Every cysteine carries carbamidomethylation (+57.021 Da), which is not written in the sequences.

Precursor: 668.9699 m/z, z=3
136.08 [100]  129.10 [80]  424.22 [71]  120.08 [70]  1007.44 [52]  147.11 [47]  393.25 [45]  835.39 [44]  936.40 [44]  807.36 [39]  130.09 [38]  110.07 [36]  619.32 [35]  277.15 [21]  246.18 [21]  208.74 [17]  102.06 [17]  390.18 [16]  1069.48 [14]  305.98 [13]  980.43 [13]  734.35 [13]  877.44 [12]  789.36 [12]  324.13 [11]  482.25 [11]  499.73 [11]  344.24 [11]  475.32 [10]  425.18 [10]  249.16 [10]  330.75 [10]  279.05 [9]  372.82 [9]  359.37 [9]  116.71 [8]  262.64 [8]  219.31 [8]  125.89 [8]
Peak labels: imm E at 102.06, imm H at 110.07, imm F at 120.08, y1-H2O at 129.10, y1-NH3 at 130.09, imm Y at 136.08, y1 at 147.11, internal-DHA at 324.13, internal-TDHA at 425.18, y4 at 482.25, y8++ at 499.73, y5 at 619.32, y6 at 734.35, b7-H2O at 789.36, b7 at 807.36, y7 at 835.39, b8 at 936.40, y8-H2O at 980.43, b9 at 1007.44, y9 at 1069.48
Interpretation: TDSREAFEAYTDHATYK [very high, 99%]
Molecular formula: C87H125N23O32
Calculated mass: 2003.8861 Da
Error: +0.9 ppm
Explained intensity: 69%
Cleavages seen: 8 of 16
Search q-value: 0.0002
Source protein: Plexin-B2 (PLXNB2, O15031)
Protein positions: 191-207
Organism: Homo sapiens

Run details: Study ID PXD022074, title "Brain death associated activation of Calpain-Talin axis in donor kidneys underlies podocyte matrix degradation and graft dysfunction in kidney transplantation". Organism(s): Homo sapiens. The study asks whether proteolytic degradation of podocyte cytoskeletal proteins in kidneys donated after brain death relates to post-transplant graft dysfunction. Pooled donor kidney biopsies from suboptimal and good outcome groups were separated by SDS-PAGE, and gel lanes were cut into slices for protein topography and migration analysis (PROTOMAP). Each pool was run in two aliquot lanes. Recorded for this sample: run type: fraction series; material: kidney cortex biopsy, pooled; fraction: gel slice 06. Proteins were proteolysed with trypsin. The peptides were measured on Q Exactive HF.